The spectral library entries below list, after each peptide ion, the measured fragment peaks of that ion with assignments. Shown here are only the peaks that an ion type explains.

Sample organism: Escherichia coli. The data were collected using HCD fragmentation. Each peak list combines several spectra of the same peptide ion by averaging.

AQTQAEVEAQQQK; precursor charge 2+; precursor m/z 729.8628
200.10 | 100.0 "b2" / 1030.52 | 72.0 "y9" / 959.48 | 47.8 "y8" / 183.08 | 44.0 "b2-NH3" / 830.44 | 43.6 "y7" / 602.33 | 40.6 "y5" / 1259.62 | 37.9 "y11" / 301.15 | 37.3 "b3"
129.10 | 24.9 "y1-H2O" / 283.14 | 20.6 "b3-H2O" / 386.20 | 18.1 "y3-NH3" / 147.11 | 17.7 "y1" / 1158.57 | 17.5 "y10" / 403.23 | 14.8 "y3" / 531.29 | 14.7 "y4" / 385.22 | 14.5 "y3-H2O"
101.07 | 13.6 "imm(Q)" / 1141.55 | 12.8 "y10-NH3" / 412.18 | 12.0 "b4-NH3" / 411.19 | 11.2 "b4-H2O" / 275.17 | 10.9 "y2" / 514.26 | 10.9 "y4-NH3" / 257.12 | 10.9 "internal QQ" / 500.24 | 10.4 "b5"
258.14 | 10.2 "y2-NH3" / 713.36 | 9.9 "y6-H2O" / 430.19 | 8.5 "internal TQAE" / 284.12 | 8.1 "b3-NH3" / 941.47 | 7.6 "y8-H2O" / 130.09 | 7.4 "y1-NH3" / 172.11 | 7.3 "a2" / 257.16 | 6.8 "y2-H2O"
Conf.: near certain, 99%

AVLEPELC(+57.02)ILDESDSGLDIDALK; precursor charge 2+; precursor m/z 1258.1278
171.11 | 100.0 "b2" / 143.12 | 51.0 "a2" / 284.20 | 48.8 "b3" / 500.22 | 48.5 "internal PELC(+57.02)" / 446.26 | 32.1 "y4" / 559.35 | 29.1 "y5" / 931.51 | 24.3 "y9" / 147.11 | 23.4 "y1"
331.23 | 22.7 "y3" / 674.37 | 22.3 "y6" / 613.30 | 21.4 "internal PELC(+57.02)I" / 1490.73 | 19.6 "y14" / 1377.65 | 19.4 "y13" / 1133.58 | 17.0 "y11" / 260.20 | 16.2 "y2" / 129.10 | 14.9 "y1-H2O"
1262.62 | 14.6 "y12" / 413.24 | 14.3 "b4" / 844.48 | 13.2 "y8" / 415.18 | 11.4 "internal DIDA" / 130.09 | 10.6 "y1-NH3" / 502.23 | 10.6 "internal C(+57.02)ILD" / 102.06 | 10.6 "imm(E)" / 1046.54 | 10.0 "y10"
726.39 | 10.0 "internal PELC(+57.02)IL" / 344.15 | 9.7 "internal DID" / 403.17 | 9.4 "internal ELC(+57.02)" / 385.25 | 9.2 "a4"
Conf.: near certain, 99%

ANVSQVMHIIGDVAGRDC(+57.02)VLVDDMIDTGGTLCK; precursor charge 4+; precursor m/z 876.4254
186.09 | 100.0 "b2" / 794.37 | 89.2 "y8" / 679.34 | 59.2 "y7" / 104.05 | 40.7 "imm(M)" / 907.45 | 35.2 "y9" / 250.12 | 34.9 "y2" / 578.29 | 31.4 "y6" / 110.07 | 30.2 "imm(H)"
129.10 | 25.1 "y1-H2O" / 169.06 | 24.2 "b2-NH3" / 867.41 | 23.6 "b8" / 962.46 | 23.0 "b18++" / 1011.99 | 21.1 "b19++" / 980.49 | 20.9 "b9" / 214.12 | 19.3 "internal NV" / 285.15 | 18.7 "b3"
363.20 | 18.4 "y3" / 1068.53 | 17.2 "b20++" / 1233.09 | 15.8 "b23++" / 130.09 | 14.9 "y1-NH3" / 521.27 | 14.6 "y5" / 101.07 | 13.8 "imm(Q)" / 776.36 | 13.4 "y8-H2O" / 330.13 | 13.0 "internal VDD"
147.11 | 12.8 "y1" / 599.31 | 12.1 "b6" / 1265.62 | 11.3 "b12" / 269.11 | 10.7 "internal MH" / 582.28 | 10.5 "b6-NH3" / 1093.57 | 10.3 "b10" / 464.25 | 10.2 "y4" / 158.09 | 10.1 "a2"
229.12 | 9.8 "internal ID" / 730.36 | 9.7 "b7" / 251.15 | 9.7 "internal HI" / 839.41 | 9.4 "a8"
Conf.: near certain, 99%

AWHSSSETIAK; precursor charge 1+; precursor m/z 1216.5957
868.36 | 100.0 "b8-H2O" / 981.44 | 91.2 "b9-H2O" / 395.18 | 91.0 "b3" / 886.37 | 75.5 "b8" / 110.07 | 65.9 "imm(H)" / 1070.49 | 63.8 "b10" / 999.45 | 60.6 "b9" / 822.42 | 57.0 "y8"
785.32 | 54.8 "b7" / 959.48 | 53.0 "y9" / 482.21 | 49.1 "b4" / 1198.58 | 45.1 "p-H2O" / 767.31 | 37.5 "b7-H2O" / 735.39 | 35.9 "y7" / 551.24 | 30.1 "b5-H2O" / 569.25 | 29.8 "b5"
225.10 | 27.4 "internal HS" / 648.35 | 25.2 "y6" / 638.27 | 24.2 "b6-H2O" / 656.28 | 23.5 "b6" / 971.46 | 19.8 "a9" / 1052.48 | 16.6 "b10-H2O" / 432.28 | 13.9 "y4" / 561.33 | 11.7 "y5"
757.33 | 10.7 "a7" / 941.47 | 10.2 "y9-H2O" / 218.15 | 8.7 "y2" / 1145.55 | 6.4 "y10" / 294.12 | 4.9 "internal HSS-H2O" / 312.13 | 4.9 "internal HSS" / 207.09 | 4.5 "internal HS-H2O" / 717.38 | 4.1 "y7-H2O"
628.29 | 3.6 "a6" / 399.16 | 3.3 "internal HSSS"
Conf.: near certain, 99%